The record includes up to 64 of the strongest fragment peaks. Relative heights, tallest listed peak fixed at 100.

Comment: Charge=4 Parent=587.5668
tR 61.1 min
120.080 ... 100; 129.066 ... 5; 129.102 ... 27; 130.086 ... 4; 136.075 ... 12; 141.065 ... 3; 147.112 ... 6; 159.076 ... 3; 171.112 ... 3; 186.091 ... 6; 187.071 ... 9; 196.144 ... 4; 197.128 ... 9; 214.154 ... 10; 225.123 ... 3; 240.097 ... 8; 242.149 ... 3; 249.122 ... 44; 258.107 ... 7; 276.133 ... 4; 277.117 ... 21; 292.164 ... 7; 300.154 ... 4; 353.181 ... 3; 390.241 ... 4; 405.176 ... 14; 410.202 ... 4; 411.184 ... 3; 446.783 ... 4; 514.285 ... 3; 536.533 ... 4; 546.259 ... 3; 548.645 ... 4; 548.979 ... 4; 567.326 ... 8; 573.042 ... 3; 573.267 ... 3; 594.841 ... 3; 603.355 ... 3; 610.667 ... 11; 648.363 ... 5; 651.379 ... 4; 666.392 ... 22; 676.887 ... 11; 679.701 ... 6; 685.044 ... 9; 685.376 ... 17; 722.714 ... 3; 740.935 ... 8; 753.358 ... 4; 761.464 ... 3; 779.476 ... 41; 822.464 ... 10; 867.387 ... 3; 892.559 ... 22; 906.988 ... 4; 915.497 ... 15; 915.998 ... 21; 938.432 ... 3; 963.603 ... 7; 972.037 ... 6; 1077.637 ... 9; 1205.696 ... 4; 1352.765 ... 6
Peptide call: FEQLGEYKFQNALLVRYTK
Reliability: high
PTMs: none
Theoretical neutral mass: 2346.2372 Da
Precursor mass error: +0.4 ppm
From protein: Albumin (ALB, P02768)
Position in protein: 419-437
Precursor neutral mass: 2346.238 Da
Order taken from the database: F1-E2, G5-E6, R16-T18
Labelled peaks:
120.080 ... 100 = Imm-F; 129.066 ... 5 = unassigned; 129.102 ... 27 = y1-H2O; 130.086 ... 4 = y1-NH3; 136.075 ... 12 = Imm-Y; 141.065 ... 3 = unassigned; 147.112 ... 6 = y1; 159.076 ... 3 = internal-GE-CO; 171.112 ... 3 = internal-LG; 186.091 ... 6 = unassigned; 187.071 ... 9 = internal-GE; 196.144 ... 4 = unassigned; 197.128 ... 9 = unassigned; 214.154 ... 10 = internal-QL-CO; 225.123 ... 3 = unassigned; 240.097 ... 8 = internal-EQ-H2O; 242.149 ... 3 = internal-QL; 249.122 ... 44 = a2; 258.107 ... 7 = internal-EQ; 276.133 ... 4 = internal-FQ; 277.117 ... 21 = b2; 292.164 ... 7 = internal-YK; 300.154 ... 4 = internal-LGE; 353.181 ... 3 = unassigned; 390.241 ... 4 = y6^2; 405.176 ... 14 = b3; 410.202 ... 4 = unassigned; 411.184 ... 3 = unassigned; 446.783 ... 4 = y7^2; 514.285 ... 3 = unassigned; 536.533 ... 4 = unassigned; 546.259 ... 3 = unassigned; 548.645 ... 4 = y13^3; 548.979 ... 4 = y13^3+i; 567.326 ... 8 = y4; 573.042 ... 3 = unassigned; 573.267 ... 3 = unassigned; 594.841 ... 3 = y10-NH3^2; 603.355 ... 3 = y10^2; 610.667 ... 11 = y15^3; 648.363 ... 5 = y16^3; 651.379 ... 4 = unassigned; 666.392 ... 22 = y5; 676.887 ... 11 = y11^2; 679.701 ... 6 = unassigned; 685.044 ... 9 = unassigned; 685.376 ... 17 = unassigned; 722.714 ... 3 = unassigned; 740.935 ... 8 = y12^2; 753.358 ... 4 = unassigned; 761.464 ... 3 = y6-H2O; 779.476 ... 41 = y6; 822.464 ... 10 = y13^2; 867.387 ... 3 = b7; 892.559 ... 22 = y7; 906.988 ... 4 = y15-NH3^2; 915.497 ... 15 = y15^2; 915.998 ... 21 = y15^2+i; 938.432 ... 3 = unassigned; 963.603 ... 7 = y8; 972.037 ... 6 = y16^2; 1077.637 ... 9 = y9; 1205.696 ... 4 = y10; 1352.765 ... 6 = y11

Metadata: organism=Homo sapiens. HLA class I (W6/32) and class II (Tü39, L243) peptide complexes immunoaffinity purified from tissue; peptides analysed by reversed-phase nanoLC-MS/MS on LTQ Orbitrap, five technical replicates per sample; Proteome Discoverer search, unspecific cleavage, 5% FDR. The sample: material: tumor tissue; clinical group: clear cell renal cell carcinoma; extract: HLA class II peptides (Tü39 and L243 immunoprecipitation). Undigested sample; no protease applied. Instrument = LTQ Orbitrap; fragmentation = HCD.